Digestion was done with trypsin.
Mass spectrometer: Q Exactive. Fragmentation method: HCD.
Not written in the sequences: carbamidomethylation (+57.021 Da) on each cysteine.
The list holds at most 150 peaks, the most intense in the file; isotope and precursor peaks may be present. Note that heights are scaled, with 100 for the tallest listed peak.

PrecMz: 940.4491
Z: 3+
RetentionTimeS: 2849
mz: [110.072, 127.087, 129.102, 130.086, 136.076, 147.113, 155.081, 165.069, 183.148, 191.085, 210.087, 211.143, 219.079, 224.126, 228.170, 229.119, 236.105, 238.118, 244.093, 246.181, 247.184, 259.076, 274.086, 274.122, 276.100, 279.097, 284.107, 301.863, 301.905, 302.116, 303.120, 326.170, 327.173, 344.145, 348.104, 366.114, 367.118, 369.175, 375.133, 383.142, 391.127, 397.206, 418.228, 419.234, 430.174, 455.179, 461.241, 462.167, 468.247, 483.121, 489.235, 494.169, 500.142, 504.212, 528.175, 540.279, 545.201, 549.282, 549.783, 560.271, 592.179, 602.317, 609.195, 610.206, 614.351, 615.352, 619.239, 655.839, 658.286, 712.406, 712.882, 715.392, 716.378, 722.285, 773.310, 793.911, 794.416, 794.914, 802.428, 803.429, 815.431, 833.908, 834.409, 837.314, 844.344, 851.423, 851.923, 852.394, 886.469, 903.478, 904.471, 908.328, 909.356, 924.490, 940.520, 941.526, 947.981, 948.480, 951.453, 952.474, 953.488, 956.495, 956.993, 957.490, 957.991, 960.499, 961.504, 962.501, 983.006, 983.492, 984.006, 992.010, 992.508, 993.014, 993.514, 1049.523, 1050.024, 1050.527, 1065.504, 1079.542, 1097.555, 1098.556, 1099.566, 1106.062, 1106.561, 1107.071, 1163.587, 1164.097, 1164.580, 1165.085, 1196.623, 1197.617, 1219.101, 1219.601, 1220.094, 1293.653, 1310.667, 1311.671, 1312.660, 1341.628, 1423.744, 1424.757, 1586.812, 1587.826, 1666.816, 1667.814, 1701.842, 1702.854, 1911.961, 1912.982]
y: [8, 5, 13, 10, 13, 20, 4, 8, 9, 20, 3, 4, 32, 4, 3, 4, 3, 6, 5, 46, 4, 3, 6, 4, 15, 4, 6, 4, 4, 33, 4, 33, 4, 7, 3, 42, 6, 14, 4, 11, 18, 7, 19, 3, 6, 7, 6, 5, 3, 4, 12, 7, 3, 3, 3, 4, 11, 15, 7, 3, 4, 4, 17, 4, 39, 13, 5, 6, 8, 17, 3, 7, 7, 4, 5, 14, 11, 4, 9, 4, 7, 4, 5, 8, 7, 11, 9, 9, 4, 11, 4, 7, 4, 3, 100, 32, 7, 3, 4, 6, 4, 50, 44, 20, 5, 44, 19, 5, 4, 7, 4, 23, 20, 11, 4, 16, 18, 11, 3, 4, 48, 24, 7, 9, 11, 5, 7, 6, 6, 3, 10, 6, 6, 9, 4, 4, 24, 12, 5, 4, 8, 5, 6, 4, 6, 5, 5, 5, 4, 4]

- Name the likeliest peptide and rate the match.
  * M[Oxidation]AM[Oxidation]QDLDAPIDYINVHGTSTPVGDVK (almost certain)

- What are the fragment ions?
  m/z 147.113: y1
m/z 246.181: y2
m/z 418.228: y4
m/z 614.351: y6
m/z 715.392: y7
m/z 802.428: y8
m/z 903.478: y9
m/z 960.499: y10
m/z 1097.555: y11
m/z 549.282: y11++
m/z 1196.623: y12
m/z 1310.667: y13
m/z 655.839: y13++
m/z 1423.744: y14
m/z 1586.812: y15
m/z 793.911: y15++
m/z 1701.842: y16
m/z 851.423: y16++
m/z 1911.961: y18
m/z 956.495: y18++
m/z 992.010: y19++
m/z 1049.523: y20++
m/z 1106.062: y21++
m/z 1163.587: y22++
m/z 219.079: b2
m/z 366.114: b3
m/z 494.169: b4
m/z 609.195: b5
m/z 722.285: b6
m/z 837.314: b7
m/z 129.102: y1-H2O
m/z 130.086: y1-NH3
m/z 228.170: y2-H2O
m/z 1079.542: y11-H2O
m/z 540.279: y11-H2O++
m/z 1293.653: y13-NH3
m/z 947.981: y18-NH3++
m/z 983.006: y19-H2O++
m/z 983.492: y19-NH3++
m/z 1219.101: y23-NH3++
m/z 155.081: b2-CH4SO
m/z 302.116: b3-CH4SO
m/z 348.104: b3-H2O
m/z 430.174: b4-CH4SO
m/z 545.201: b5-CH4SO
m/z 592.179: b5-NH3
m/z 658.286: b6-CH4SO
m/z 773.310: b7-CH4SO
m/z 844.344: b8-CH4SO
m/z 191.085: a2
m/z 183.148: PI-CO internal
m/z 211.143: PI internal
m/z 229.119: DL internal
m/z 244.093: QD internal
m/z 276.100: M[Oxidation]Q internal
m/z 279.097: DY internal
m/z 326.170: PID internal
m/z 344.145: DLD internal
m/z 369.175: PVGD internal
m/z 391.127: M[Oxidation]QD internal
m/z 397.206: LDAP internal
m/z 462.167: AM[Oxidation]QD internal
m/z 468.247: PVGDV internal
m/z 489.235: PIDY internal
m/z 504.212: M[Oxidation]QDL internal
m/z 602.317: PIDYI internal
m/z 110.072: imm H
m/z 136.076: imm Y
m/z 247.184: y2 isotope
m/z 303.120: b3-CH4SO isotope
m/z 327.173: PID internal isotope
m/z 367.118: b3 isotope
m/z 419.234: y4 isotope
m/z 549.783: y11++ isotope
m/z 615.352: y6 isotope
m/z 794.416: y15++ isotope
m/z 794.914: y15++ 2nd isotope
m/z 803.429: y8 isotope
m/z 851.923: y16++ isotope
m/z 948.480: y18-NH3++ isotope
m/z 956.993: y18++ isotope
m/z 957.490: y18++ 2nd isotope
m/z 957.991: y18++ 3rd isotope
m/z 961.504: y10 isotope
m/z 962.501: y10 2nd isotope
m/z 992.508: y19++ isotope
m/z 993.014: y19++ 2nd isotope
m/z 993.514: y19++ 3rd isotope
m/z 1050.024: y20++ isotope
m/z 1050.527: y20++ 2nd isotope
m/z 1098.556: y11 isotope
m/z 1099.566: y11 2nd isotope
m/z 1106.561: y21++ isotope
m/z 1107.071: y21++ 2nd isotope
m/z 1164.097: y22++ isotope
m/z 1197.617: y12 isotope
m/z 1219.601: y23-NH3++ isotope
m/z 1220.094: y23-NH3++ 2nd isotope
m/z 1311.671: y13 isotope
m/z 1424.757: y14 isotope
m/z 1587.826: y15 isotope
m/z 1702.854: y16 isotope

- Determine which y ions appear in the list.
  y1, y2, y4, y6, y7, y8, y9, y10, y11, y12, y13, y14, y15, y16, y18, y19, y20, y21 and y22.

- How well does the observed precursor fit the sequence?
  The m/z calculates to 940.4457, so the error is +3.6 ppm.